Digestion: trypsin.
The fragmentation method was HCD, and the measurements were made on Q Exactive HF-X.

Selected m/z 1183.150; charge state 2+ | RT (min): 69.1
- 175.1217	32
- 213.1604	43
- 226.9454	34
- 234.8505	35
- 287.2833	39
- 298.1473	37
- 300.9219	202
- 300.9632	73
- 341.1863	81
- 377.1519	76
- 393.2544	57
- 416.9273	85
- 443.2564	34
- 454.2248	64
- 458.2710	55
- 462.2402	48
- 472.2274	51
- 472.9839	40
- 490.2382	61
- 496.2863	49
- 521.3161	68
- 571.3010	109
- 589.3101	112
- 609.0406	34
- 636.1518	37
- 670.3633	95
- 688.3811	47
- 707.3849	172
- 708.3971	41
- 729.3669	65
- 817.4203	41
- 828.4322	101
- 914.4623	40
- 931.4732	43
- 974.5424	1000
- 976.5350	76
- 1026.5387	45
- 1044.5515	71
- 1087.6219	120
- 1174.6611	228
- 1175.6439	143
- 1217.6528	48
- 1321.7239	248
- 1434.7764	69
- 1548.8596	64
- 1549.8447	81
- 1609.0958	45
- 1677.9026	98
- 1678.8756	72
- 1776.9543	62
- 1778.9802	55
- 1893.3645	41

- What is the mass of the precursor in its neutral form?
  2364.285 Da, i.e. (m/z − 1.00728) × 2.

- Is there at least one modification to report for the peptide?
  No, none to report.

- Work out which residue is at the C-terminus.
  That is lysine (K).

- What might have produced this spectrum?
  MTGSLVVENIFSIPGIGEQFVK
Est. probability: 99%

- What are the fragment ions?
  974.54 y9, 1321.72 y12, 1174.66 y11, 707.38 y6, 1087.62 y10, 589.31 b6, 571.30 b6-H2O, 1677.90 y15, 670.36 b7-H2O, 377.15 b4, 1044.55 b10, 521.32 y4, 1548.86 y14, 1776.95 y16, 490.24 b5, 393.25 y3, 472.23 b5-H2O, 462.24 a5, 688.38 b7, 1026.54 b10-H2O, 213.16 internal LV, 931.47 b9, 817.42 b8

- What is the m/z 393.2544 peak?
  At m/z 393.2544: y3, corresponding to the last 3 residues (FVK), charge 1+.

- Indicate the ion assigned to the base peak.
  m/z 974.5424: y9, the last 9 residues (PGIGEQFVK), charge 1+.